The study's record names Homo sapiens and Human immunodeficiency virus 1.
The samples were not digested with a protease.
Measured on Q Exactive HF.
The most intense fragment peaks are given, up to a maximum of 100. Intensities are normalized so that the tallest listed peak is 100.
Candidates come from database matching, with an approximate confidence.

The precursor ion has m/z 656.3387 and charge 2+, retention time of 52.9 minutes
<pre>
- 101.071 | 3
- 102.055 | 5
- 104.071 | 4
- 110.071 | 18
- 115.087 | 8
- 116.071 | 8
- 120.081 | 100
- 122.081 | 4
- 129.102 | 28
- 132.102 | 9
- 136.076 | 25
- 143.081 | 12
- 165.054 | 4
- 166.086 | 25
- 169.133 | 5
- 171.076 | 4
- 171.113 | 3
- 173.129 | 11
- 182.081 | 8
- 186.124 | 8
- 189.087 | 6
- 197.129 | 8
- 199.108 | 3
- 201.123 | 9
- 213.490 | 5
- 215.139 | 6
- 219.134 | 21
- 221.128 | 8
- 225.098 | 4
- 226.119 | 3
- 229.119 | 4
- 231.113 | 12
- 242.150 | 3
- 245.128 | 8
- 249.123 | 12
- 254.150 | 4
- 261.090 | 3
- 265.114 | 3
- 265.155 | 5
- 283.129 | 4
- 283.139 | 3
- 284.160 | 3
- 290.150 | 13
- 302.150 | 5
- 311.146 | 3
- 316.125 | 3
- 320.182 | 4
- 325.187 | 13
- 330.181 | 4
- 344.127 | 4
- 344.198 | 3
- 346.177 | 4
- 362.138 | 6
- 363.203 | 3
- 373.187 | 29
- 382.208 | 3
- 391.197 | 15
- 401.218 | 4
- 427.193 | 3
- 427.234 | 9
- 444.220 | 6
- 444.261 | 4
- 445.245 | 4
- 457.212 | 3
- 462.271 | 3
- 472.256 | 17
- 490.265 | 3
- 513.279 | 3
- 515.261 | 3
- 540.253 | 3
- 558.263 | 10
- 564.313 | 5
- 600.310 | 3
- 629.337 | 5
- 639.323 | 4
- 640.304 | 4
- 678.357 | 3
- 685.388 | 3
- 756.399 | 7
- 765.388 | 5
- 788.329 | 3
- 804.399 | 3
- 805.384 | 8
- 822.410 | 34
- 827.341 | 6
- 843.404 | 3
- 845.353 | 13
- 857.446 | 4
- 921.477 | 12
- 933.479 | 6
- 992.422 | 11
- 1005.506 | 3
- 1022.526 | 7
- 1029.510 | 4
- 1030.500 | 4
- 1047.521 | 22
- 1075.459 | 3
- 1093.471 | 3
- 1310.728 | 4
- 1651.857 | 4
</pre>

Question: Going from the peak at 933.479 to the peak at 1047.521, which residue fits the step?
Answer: Gap of 114.042 observed, consistent with residue mass 114.043 for asparagine (N).

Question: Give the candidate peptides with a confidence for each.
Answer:
  AAFTVGSNGKNVF, probability 0.99

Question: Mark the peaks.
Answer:
* 166.086 = y1
* 265.155 = y2
* 564.313 = y5
* 678.357 = y6
* 765.388 = y7
* 822.410 = y8
* 921.477 = y9
* 1022.526 = y10
* 143.081 = b2
* 290.150 = b3
* 391.197 = b4
* 490.265 = b5
* 805.384 = b9
* 933.479 = b10
* 1047.521 = b11
* 804.399 = y8-H2O
* 1005.506 = y10-NH3
* 373.187 = b4-H2O
* 472.256 = b5-H2O
* 1029.510 = b11-H2O
* 1030.500 = b11-NH3
* 515.261 = b11-H2O++
* 115.087 = a2
* 363.203 = a4
* 462.271 = a5
* 173.129 = int TV-CO
* 186.124 = int GK
* 201.123 = int TV
* 221.128 = int FT-CO
* 231.113 = int FT-H2O
* 249.123 = int FT
* 316.125 = int GSNG
* 120.081 = immonium F

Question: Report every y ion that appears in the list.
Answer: y1, y2, y5, y6, y7, y8, y9 and y10.

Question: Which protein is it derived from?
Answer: Nuclear pore complex protein Nup153 (NUP153, P49790, Homo sapiens), residues 1443 to 1455.